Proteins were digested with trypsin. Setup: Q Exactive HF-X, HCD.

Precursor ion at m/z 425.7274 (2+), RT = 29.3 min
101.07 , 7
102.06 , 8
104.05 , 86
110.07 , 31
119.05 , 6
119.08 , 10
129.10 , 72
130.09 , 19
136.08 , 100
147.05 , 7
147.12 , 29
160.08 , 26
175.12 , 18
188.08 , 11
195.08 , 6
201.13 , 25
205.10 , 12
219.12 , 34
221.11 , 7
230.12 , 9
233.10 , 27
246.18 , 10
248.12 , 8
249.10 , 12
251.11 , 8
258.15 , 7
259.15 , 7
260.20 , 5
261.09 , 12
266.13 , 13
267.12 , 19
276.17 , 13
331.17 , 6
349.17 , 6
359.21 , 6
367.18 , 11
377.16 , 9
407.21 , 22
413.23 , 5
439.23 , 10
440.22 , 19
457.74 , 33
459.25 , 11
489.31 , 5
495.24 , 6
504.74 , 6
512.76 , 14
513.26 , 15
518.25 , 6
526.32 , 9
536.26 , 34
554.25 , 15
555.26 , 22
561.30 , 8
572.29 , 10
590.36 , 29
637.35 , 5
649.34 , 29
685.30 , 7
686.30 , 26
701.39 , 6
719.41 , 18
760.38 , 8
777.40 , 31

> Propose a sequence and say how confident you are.
METSAALK
Probability correct: 99%
Other contenders: nothing close

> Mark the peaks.
102.06 = E immonium, 104.05 = M immonium, 129.10 = y(1)-H2O, 130.09 = y(1)-NH3, 147.12 = y(1), 230.12 = internal-SAA, 233.10 = a(2), 260.20 = y(2), 261.09 = b(2), 331.17 = internal-TSAA, 489.31 = y(5), 590.36 = y(6), 701.39 = y(7)-H2O, 719.41 = y(7)

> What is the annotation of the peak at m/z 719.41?
m/z 719.41: y(7), the last 7 residues (ETSAALK), charge 1+.

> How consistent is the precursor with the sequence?
The m/z should be 425.7206 in theory, so the error is +16.0 ppm.

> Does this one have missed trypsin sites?
Missed cleavages: none.

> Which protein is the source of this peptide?
Alpha-keto-acid decarboxylase (kdc, A0A2X0QL52, Brochothrix thermosphacta), residues 332 to 339; number of other genes with the same peptide: 1.